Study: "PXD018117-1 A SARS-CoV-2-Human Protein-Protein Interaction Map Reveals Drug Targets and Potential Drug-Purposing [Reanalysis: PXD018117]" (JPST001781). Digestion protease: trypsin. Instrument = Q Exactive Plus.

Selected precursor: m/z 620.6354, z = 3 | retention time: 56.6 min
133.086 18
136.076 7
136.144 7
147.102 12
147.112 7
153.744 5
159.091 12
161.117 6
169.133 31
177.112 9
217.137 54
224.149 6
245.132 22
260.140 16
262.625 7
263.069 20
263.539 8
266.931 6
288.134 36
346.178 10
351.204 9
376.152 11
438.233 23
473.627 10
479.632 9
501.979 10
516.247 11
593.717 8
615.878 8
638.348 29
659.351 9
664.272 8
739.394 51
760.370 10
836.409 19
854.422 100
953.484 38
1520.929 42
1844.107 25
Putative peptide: IMTWLDM[Oxidation]VDTSLSGFK
Probability: 0.98
PTMs: oxidation on M7; Chemical formula: C83H130N18O26S2; Precursor error: -0.1 ppm; Bonds covered: 10 of 15; Observed mass: 1858.884 Da; Order not shown by the fragments: I1-M2, W4-D6, S11-L12, G14-F15
Identified fragments:
147.112: y1
159.091: immonium W
217.137: a2
245.132: b2
260.140: internal-TW-CO
263.069: internal-DM[Oxidation]
288.134: internal-TW
346.178: b3
351.204: y3
376.152: internal-LDM[Oxidation]
438.233: y4
516.247: internal-TWLD
638.348: y6
739.394: y7
760.370: b6
836.409: y8-H2O
854.422: y8
953.484: y9